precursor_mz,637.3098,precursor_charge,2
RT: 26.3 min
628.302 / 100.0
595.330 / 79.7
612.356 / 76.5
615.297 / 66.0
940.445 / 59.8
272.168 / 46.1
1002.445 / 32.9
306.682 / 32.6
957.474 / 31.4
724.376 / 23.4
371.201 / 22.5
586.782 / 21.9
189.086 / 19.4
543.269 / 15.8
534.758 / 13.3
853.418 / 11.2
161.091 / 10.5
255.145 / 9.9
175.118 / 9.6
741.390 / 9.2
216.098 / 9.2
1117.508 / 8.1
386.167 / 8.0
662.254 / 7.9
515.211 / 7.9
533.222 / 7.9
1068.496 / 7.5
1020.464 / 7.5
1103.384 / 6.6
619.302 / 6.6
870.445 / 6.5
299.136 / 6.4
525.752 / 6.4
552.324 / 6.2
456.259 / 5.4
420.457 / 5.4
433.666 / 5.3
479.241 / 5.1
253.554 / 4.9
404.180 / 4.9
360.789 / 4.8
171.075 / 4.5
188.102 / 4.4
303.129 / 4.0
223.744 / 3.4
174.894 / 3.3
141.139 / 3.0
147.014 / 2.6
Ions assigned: 175.118: y1; 272.168: y2; 612.356: y5; 306.682: y5²⁺; 741.390: y6; 371.201: y6²⁺; 870.445: y7; 957.474: y8; 479.241: y8²⁺; 543.269: y9²⁺; 586.782: y10²⁺; 189.086: b2; 404.180: b4; 533.222: b5; 662.254: b6; 1002.445: b9; 255.145: y2-NH3; 595.330: y5-NH3; 724.376: y6-NH3; 853.418: y7-NH3; 940.445: y8-NH3; 1068.496: y9-NH3; 534.758: y9-NH3²⁺; 171.075: b2-H2O; 299.136: b3-H2O; 386.167: b4-H2O; 515.211: b5-H2O; 161.091: a2; 628.302: parent-H2O²⁺; 188.102: internal SQ-CO; 216.098: internal SQ; 303.129: internal SQS
Peptide call: TSQSEEPSRPR (confidence 0.99)
Formula: C50H84N18O21 | Mass error: -0.6 ppm | Explained intensity: 83% | Order not fixed by the main ion series: P7-R9

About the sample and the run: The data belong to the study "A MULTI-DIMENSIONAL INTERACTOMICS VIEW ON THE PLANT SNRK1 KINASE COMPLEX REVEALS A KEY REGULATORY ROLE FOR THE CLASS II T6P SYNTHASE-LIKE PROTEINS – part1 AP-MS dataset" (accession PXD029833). The sample originates from Arabidopsis thaliana. Digestion enzyme: trypsin.